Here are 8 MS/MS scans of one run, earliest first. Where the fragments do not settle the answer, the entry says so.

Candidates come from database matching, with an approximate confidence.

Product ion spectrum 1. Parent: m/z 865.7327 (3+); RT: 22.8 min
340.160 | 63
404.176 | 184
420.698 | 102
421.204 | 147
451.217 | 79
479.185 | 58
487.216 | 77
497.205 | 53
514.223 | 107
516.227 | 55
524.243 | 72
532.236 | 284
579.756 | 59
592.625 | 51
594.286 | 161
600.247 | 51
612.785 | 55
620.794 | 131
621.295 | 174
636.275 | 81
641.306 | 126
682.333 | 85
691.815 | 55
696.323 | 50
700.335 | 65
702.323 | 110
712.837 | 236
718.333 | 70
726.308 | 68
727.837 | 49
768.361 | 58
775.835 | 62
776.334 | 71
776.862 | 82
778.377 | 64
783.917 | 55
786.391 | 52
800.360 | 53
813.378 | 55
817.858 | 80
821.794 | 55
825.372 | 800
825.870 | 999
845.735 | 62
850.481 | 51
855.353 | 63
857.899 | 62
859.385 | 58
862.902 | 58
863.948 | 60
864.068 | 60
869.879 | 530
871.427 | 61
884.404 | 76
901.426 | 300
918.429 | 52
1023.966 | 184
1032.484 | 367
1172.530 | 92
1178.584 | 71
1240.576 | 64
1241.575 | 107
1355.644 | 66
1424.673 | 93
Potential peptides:
- SSTQQPAQTNQPSPNQPADNVEEK: 90%
Modifications: none | Share of listed intensity explained: 56%
Assigned peaks: {"340.16": "NQP internal", "404.18": "b4", "451.22": "y8^2", "514.22": "b5-H2O", "524.24": "PSPNQ internal", "532.24": "b5", "620.79": "y11^2", "621.30": "PSPNQP internal", "700.34": "b7", "712.84": "y13^2", "768.36": "y14-NH3^2", "776.86": "y14^2", "825.37": "y15-NH3^2", "825.87": "y15-NH3^2 iso1", "884.40": "y16^2", "901.43": "y8", "1023.97": "y19-NH3^2", "1032.48": "y19^2", "1240.58": "y11", "1355.64": "b13", "1424.67": "y13"}

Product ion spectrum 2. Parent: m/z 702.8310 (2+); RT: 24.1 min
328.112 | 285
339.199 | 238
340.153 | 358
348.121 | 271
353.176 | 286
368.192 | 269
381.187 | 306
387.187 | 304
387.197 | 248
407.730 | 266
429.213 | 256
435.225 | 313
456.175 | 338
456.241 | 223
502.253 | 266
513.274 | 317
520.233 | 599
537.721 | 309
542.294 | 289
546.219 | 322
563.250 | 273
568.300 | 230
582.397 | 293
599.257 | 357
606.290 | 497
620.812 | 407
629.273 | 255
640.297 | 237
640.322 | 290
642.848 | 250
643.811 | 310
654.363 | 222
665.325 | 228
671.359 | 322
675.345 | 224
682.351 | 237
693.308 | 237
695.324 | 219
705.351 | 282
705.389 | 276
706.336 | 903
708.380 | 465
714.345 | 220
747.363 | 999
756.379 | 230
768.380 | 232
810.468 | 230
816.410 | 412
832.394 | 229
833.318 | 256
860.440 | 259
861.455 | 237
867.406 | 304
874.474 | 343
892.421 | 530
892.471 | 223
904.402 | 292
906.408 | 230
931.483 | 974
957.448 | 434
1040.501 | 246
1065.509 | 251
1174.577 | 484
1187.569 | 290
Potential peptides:
- ESEQALQVSEER: 90%
Modifications: none | Share of listed intensity explained: 19%
Assigned peaks: {"328.11": "b3-H2O", "456.18": "b4-H2O", "520.23": "y4", "640.30": "b6-H2O", "747.36": "y6", "860.44": "y7", "867.41": "b8-H2O", "931.48": "y8"}

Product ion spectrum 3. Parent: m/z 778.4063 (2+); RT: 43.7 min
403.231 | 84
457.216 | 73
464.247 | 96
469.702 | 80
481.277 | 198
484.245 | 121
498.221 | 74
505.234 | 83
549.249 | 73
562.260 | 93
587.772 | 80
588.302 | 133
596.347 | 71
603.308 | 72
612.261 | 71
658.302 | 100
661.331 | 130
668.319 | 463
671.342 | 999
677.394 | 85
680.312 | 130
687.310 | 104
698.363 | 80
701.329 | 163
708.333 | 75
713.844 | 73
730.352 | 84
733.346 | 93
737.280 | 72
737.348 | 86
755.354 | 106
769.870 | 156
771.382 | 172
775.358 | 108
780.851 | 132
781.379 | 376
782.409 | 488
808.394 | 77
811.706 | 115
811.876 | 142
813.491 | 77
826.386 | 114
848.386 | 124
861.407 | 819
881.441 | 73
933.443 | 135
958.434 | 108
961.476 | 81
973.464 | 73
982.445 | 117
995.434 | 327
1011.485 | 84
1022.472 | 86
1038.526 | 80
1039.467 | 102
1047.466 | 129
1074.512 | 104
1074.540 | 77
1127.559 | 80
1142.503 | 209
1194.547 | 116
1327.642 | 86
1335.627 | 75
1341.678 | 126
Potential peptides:
- LTPGINVPGGDGFPSK: 90%
Modifications: none | Share of listed intensity explained: 25%
Assigned peaks: {"481.28": "PGINV internal", "671.34": "y14^2", "677.39": "b7-H2O", "861.41": "y9", "1074.51": "y11", "1341.68": "y14"}

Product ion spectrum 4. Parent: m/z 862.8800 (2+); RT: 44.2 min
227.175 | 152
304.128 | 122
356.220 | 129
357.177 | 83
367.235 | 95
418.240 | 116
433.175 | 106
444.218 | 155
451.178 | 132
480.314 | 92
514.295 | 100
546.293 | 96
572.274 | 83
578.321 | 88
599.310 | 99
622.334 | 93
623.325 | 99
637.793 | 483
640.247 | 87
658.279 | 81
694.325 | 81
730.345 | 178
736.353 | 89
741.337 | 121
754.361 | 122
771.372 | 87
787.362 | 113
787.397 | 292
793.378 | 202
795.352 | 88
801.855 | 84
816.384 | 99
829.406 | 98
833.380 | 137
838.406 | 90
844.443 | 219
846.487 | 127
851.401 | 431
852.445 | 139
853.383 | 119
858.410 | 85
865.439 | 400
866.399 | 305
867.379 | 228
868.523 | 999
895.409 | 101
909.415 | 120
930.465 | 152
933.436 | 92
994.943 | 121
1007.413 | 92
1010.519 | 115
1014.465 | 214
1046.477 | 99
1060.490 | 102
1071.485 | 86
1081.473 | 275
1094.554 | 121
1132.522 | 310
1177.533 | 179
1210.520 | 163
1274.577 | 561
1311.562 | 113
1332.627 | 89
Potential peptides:
- FSSEPYYGGDGFSVGR: 90%
Modifications: none | Share of listed intensity explained: 24%
Assigned peaks: {"304.13": "b3-H2O", "418.24": "y4", "433.18": "b4-H2O", "451.18": "b4", "622.33": "y6", "637.79": "y12^2", "833.38": "y9-H2O", "851.40": "y9", "1014.47": "y10", "1177.53": "y11", "1274.58": "y12"}

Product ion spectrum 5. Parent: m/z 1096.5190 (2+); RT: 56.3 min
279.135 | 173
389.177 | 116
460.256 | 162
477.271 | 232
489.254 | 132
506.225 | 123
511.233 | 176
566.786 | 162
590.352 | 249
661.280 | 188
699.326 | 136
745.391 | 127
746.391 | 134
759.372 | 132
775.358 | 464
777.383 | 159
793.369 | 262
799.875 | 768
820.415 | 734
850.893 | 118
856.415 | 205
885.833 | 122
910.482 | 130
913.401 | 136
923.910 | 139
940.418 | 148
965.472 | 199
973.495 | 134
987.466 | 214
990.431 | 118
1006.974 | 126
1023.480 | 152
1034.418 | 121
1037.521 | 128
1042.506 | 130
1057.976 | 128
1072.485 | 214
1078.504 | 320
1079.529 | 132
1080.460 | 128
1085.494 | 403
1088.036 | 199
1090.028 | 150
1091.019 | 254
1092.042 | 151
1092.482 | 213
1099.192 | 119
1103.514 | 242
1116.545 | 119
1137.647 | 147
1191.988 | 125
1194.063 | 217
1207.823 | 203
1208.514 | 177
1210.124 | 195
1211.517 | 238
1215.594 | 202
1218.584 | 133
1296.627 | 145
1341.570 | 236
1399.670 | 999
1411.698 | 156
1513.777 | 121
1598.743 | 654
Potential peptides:
- GGEVYSSLPSLDGDSPDLDIR: 60%
- another sequence or form: 40%
Assigned peaks: {"506.23": "b5", "775.36": "b8-H2O", "793.37": "b8", "987.47": "y9", "1085.49": "y10-NH3", "1215.59": "y11", "1399.67": "y13"}

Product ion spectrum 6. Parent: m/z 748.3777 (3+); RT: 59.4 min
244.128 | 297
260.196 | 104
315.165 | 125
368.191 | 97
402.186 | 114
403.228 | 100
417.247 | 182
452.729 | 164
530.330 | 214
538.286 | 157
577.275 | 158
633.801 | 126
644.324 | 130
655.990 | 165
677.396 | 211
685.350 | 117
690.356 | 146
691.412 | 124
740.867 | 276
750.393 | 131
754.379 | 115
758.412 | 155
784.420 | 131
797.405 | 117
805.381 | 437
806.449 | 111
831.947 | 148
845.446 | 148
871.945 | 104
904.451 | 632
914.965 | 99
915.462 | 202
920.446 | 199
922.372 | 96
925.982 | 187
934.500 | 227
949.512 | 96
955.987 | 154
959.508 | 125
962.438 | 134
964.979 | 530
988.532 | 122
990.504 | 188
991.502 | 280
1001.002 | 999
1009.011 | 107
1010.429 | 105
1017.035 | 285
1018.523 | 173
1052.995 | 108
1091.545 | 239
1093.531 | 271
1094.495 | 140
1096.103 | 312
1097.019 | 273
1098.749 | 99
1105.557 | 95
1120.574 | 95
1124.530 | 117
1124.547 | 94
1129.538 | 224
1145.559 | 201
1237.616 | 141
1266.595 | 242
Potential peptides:
- SGVATSFLTLHDTEVFYDLK: 99%
Modifications: none | Share of listed intensity explained: 23%
Assigned peaks: {"244.13": "b3", "260.20": "y2", "315.17": "b4", "538.29": "y4", "633.80": "y10^2", "685.35": "y5", "740.87": "y12^2", "784.42": "y6", "797.41": "y13^2", "959.51": "b10-H2O", "964.98": "y16^2", "991.50": "y17-H2O^2", "1129.54": "y9", "1266.60": "y10"}

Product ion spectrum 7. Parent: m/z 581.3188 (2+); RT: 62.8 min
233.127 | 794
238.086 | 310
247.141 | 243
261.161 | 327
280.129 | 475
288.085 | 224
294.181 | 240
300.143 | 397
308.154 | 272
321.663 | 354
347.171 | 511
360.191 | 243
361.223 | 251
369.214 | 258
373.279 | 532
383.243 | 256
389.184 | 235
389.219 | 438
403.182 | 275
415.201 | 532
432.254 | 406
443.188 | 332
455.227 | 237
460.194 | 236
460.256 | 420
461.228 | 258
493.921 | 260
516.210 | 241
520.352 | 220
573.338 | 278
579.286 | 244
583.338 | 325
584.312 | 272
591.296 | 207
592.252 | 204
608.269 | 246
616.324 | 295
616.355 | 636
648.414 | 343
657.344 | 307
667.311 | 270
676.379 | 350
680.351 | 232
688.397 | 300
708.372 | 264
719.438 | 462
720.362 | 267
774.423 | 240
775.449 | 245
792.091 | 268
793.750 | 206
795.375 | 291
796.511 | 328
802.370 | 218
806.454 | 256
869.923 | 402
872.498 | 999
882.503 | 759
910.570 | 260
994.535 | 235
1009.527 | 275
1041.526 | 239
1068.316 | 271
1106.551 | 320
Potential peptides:
- (pyro)-QAPYAGAFLLK: 90%
Modifications: cyclisation to pyroglutamate on the N-terminus | Share of listed intensity explained: 15%
Assigned peaks: {"280.13": "b3", "373.28": "y3", "443.19": "b4", "520.35": "y4", "648.41": "y6", "719.44": "y7", "882.50": "y8"}

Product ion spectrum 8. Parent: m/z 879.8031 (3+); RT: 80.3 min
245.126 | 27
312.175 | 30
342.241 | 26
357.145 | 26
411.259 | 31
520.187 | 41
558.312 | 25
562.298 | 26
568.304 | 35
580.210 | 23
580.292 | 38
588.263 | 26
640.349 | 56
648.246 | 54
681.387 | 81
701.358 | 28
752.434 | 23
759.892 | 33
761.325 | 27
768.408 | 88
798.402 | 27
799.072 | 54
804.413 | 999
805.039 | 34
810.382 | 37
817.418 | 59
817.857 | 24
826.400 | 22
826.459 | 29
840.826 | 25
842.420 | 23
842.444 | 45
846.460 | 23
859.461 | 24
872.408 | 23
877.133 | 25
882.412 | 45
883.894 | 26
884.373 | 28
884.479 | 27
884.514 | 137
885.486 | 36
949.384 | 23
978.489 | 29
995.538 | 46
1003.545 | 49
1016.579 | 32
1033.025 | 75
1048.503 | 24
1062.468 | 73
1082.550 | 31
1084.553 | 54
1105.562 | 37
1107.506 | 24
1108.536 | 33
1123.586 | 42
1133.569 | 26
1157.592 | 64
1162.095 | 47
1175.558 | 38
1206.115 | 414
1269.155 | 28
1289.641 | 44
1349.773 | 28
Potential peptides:
- ILPFC(cam)DQIMGLLIQNLQSGALHR: 90%
Modifications: carbamidomethylation on C5 | Share of listed intensity explained: 52%
Assigned peaks: {"312.18": "y2", "520.19": "PFC(cam)D internal", "562.30": "y10^2", "640.35": "y6", "648.25": "PFC(cam)DQ internal", "761.33": "PFC(cam)DQI internal", "768.41": "y7", "804.41": "y21^3", "995.54": "y9", "1123.59": "y10", "1157.59": "y20^2", "1175.56": "b10", "1206.12": "y21^2", "1349.77": "y12"}

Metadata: The material is from Arabidopsis thaliana. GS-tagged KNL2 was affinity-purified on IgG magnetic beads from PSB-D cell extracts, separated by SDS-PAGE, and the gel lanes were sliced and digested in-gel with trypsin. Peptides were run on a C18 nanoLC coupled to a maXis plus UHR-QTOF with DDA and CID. Conditions of this sample: extract: IgG bead affinity purification, in-gel tryptic digest. The protease here was trypsin. Spectrometer: maXis.